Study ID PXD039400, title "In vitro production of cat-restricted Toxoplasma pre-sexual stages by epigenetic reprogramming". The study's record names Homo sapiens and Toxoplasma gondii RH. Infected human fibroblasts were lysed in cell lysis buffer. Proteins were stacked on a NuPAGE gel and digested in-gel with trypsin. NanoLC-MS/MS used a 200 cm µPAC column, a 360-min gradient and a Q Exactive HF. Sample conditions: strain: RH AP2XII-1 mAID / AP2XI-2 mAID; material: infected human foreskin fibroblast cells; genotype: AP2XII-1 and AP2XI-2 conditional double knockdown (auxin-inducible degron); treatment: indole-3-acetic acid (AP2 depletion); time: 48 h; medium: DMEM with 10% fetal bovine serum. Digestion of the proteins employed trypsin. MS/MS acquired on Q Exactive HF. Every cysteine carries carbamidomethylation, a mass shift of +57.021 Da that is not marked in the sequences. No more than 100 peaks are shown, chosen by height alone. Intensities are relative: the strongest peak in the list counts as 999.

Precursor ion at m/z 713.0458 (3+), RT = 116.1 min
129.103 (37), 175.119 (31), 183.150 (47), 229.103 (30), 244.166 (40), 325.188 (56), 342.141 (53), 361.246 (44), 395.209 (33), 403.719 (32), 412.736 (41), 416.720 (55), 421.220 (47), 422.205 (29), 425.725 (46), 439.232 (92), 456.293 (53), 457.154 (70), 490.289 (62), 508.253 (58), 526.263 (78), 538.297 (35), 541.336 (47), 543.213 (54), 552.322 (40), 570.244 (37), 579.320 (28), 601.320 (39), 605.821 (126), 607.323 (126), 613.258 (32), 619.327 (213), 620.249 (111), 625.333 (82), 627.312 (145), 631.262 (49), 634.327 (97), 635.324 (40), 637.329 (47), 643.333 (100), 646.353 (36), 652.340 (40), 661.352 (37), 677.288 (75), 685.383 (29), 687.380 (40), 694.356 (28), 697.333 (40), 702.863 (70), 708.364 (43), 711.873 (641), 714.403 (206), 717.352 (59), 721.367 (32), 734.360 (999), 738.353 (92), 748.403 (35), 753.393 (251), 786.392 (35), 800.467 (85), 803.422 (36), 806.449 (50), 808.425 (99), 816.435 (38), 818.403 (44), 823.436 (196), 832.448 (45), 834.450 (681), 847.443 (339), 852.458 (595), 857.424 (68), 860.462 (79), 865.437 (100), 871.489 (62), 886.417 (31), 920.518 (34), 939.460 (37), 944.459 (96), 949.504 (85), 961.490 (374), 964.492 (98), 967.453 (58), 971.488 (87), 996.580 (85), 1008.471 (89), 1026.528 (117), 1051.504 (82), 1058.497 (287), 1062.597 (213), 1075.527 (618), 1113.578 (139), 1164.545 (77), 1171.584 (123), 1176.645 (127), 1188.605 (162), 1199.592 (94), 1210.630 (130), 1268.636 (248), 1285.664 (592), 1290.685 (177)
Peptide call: GGISVTHTVPLNNIDEETIK
Estimated probability: 0.99
Formula: C92H153N25O33; Calculated mass: 2136.1063 Da; Precursor error: +4.4 ppm; Explained intensity: 57%; Backbone bonds with an ion: 12 of 19; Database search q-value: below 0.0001; Observed mass: 2136.116 Da; Residues whose order the peaks leave open: G1-H7, I19-K20
Peak assignments:
mz,ion
129.103,y1-H2O
325.188,PLN internal
361.246,y3
439.232,VTHT internal
490.289,y4
601.320,y5-H2O
619.327,y5
634.327,b7-H2O
637.329,b13-NH3^2
643.333,y11^2
652.340,b7
734.360,y6
753.393,b8
803.422,y14-NH3^2
834.450,b9-H2O
847.443,y7
852.458,b9
939.460,b18^2
944.459,y8-NH3
949.504,b10
961.490,y8
1058.497,y9-NH3
1062.597,b11
1075.527,y9
1171.584,y10-NH3
1176.645,b12
1188.605,y10
1268.636,y11-NH3
1285.664,y11
1290.685,b13